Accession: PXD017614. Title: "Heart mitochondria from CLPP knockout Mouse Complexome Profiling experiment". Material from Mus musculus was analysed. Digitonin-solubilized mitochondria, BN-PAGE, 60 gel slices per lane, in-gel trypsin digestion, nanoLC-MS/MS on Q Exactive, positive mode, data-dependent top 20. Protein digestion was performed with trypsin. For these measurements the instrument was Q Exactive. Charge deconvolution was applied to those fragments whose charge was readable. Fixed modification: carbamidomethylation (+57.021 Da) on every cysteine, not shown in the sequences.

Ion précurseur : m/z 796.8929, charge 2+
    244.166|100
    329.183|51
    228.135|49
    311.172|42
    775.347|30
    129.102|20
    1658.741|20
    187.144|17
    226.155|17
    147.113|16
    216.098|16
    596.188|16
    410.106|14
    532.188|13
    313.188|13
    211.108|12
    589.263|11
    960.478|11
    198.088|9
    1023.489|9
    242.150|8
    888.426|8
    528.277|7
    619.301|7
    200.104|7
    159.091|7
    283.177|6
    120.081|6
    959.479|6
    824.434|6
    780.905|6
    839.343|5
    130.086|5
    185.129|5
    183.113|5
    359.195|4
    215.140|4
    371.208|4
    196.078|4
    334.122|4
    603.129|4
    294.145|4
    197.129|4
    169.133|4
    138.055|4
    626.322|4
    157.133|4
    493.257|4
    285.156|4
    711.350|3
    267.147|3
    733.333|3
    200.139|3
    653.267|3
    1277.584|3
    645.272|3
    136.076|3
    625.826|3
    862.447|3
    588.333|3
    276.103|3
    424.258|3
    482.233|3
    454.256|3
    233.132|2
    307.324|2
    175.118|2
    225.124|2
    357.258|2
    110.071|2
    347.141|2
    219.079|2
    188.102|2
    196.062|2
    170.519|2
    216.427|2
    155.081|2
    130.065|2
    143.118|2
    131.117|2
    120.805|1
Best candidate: INTLQAIWM(ox)M(ox)DPK [0.99]
Mods: oxidation on M9 and oxidation on M10
Elemental formula: C70H113N17O21S2
Mass error: -1.6 ppm
Share of listed intensity explained: 72%
Source protein: Heat shock protein 75 kDa, mitochondrial (Trap1, Q9CQN1)
Species: Mus musculus
Residues whose order the peaks leave open: I1-N2, L4-I7
Annotated peaks: 129.102 is y(1)-H2O | 130.086 is y(1)-NH3 | 147.113 is y(1) | 157.133 is internal-AI-CO | 159.091 is W immonium | 185.129 is internal-AI | 187.144 is internal-TL-CO | 188.102 is internal-NT-CO | 197.129 is internal-TL-H2O | 198.088 is internal-NT-H2O | 200.104 is internal-QA | 200.139 is a(2) | 211.108 is b(2)-NH3 | 215.140 is internal-TL | 216.098 is internal-NT | 226.155 is y(2)-H2O | 228.135 is b(2) | 242.150 is internal-LQ | 244.166 is y(2) | 311.172 is b(3)-H2O | 313.188 is internal-LQA | 329.183 is b(3) | 334.122 is internal-WM(ox) | 359.195 is y(3) | 371.208 is internal-AIW | 410.106 is internal-M(ox)M(ox)D | 424.258 is b(4)-H2O | 589.263 is y(5)-CH4SO | 596.188 is internal-WM(ox)M(ox)D | 653.267 is y(5) | 775.347 is y(6)-CH4SO | 839.343 is y(6) | 888.426 is y(7)-CH4SO